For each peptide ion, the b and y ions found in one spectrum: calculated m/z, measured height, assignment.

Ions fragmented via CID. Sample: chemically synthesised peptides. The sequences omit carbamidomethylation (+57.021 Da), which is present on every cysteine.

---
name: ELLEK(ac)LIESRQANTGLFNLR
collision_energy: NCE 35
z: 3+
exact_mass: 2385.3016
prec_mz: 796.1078
mz: [243.134, 288.203, 328.187, 331.703, 356.218, 360.214, 402.246, 410.737, 441.271, 467.759, 485.261, 503.277, 505.792, 549.314, 567.307, 627.359, 645.357, 655.366, 662.398, 688.873, 691.388, 719.420, 726.906, 753.395, 768.450, 783.928, 809.937, 820.468, 834.452, 862.963, 866.479, 881.534, 919.505, 934.510, 951.531, 993.039, 1005.548, 1010.577, 1016.053, 1050.060, 1072.595, 1097.609, 1106.602, 1129.137, 1133.606, 1253.710, 1381.769, 1452.806]
ab: [4, 3, 2, 1, 4, 1, 9, 2, 3, 7, 7, 5, 1, 44, 4, 16, 23, 13, 25, 72, 20, 62, 55, 100, 56, 65, 68, 33, 26, 8, 63, 20, 24, 51, 43, 13, 16, 17, 26, 7, 56, 11, 12, 13, 10, 4, 1, 3]
ion: ["b2", "y2", "b5²⁺", "y5²⁺", "b3", "y6²⁺", "y3", "y7²⁺", "b7²⁺", "y8²⁺", "b4", "y9²⁺", "b8²⁺", "y4", "y10²⁺", "b10²⁺", "y11²⁺", "b5", "y5", "y12²⁺", "b11²⁺", "y6", "b12²⁺", "y13²⁺", "b6", "b13²⁺", "y14²⁺", "y7", "b14²⁺", "b15²⁺", "y15²⁺", "b7", "b16²⁺", "y8", "y16²⁺", "b17²⁺", "y9", "b8", "y17²⁺", "b18²⁺", "y18²⁺", "b9", "b19²⁺", "y19²⁺", "y10", "b10", "b11", "b12"]

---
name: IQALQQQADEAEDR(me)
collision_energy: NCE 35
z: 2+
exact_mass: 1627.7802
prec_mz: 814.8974
mz: [242.150, 304.162, 313.187, 410.178, 426.271, 433.204, 474.207, 504.241, 538.236, 554.330, 602.265, 633.284, 658.807, 682.388, 694.326, 748.311, 758.355, 819.348, 881.484, 947.406, 996.511, 1075.465, 1125.553, 1196.591, 1203.524, 1316.608, 1325.633, 1387.645, 1440.660]
ab: [14, 14, 60, 1, 24, 20, 1, 37, 5, 33, 9, 37, 13, 26, 66, 65, 15, 9, 19, 77, 22, 100, 17, 13, 88, 41, 12, 72, 11]
ion: ["b2", "y2", "b3", "y7²⁺", "b4", "y3", "y8²⁺", "y4", "y9²⁺", "b5", "y10²⁺", "y5", "y11²⁺", "b6", "y12²⁺", "y6", "y13²⁺", "y7", "b8", "y8", "b9", "y9", "b10", "b11", "y10", "y11", "b12", "y12", "b13"]